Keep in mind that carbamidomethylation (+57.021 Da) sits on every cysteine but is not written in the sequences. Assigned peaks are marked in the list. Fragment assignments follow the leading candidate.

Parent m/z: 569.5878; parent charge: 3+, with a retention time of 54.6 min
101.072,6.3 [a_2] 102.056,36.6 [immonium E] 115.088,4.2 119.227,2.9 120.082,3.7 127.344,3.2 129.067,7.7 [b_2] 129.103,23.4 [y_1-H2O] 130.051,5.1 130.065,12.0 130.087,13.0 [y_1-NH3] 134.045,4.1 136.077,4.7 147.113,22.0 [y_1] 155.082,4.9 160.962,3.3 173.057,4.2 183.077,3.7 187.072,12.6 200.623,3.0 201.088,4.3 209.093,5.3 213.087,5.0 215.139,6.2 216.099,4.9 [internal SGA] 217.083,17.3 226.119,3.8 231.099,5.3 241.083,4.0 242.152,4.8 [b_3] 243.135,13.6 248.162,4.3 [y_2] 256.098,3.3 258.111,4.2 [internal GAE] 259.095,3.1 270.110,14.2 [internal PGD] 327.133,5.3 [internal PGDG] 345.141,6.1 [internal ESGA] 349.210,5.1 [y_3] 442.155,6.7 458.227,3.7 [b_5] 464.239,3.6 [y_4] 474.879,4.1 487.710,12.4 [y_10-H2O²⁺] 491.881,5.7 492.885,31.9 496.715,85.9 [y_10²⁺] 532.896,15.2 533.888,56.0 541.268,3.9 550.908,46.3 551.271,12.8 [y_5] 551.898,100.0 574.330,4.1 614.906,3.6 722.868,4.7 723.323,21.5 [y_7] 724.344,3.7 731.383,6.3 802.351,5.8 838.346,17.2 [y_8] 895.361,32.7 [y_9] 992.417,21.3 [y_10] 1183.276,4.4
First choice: AGLESGAEPGDGDSDTTK
Confidence in the match: very strong
PTMs: none | Molecular formula: C67H107N19O33 | Intensity explained: 45% | Organism: Homo sapiens | Order not shown by the fragments: A1-G2, E4-S5, G6-E8, G12-D13

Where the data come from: The sample originates from Homo sapiens. Recorded for this sample: material: colorectal tissue, microdissected cells (FFPE); clinical group: adenoma. Digestion enzyme: trypsin. Ion dissociation was performed by HCD.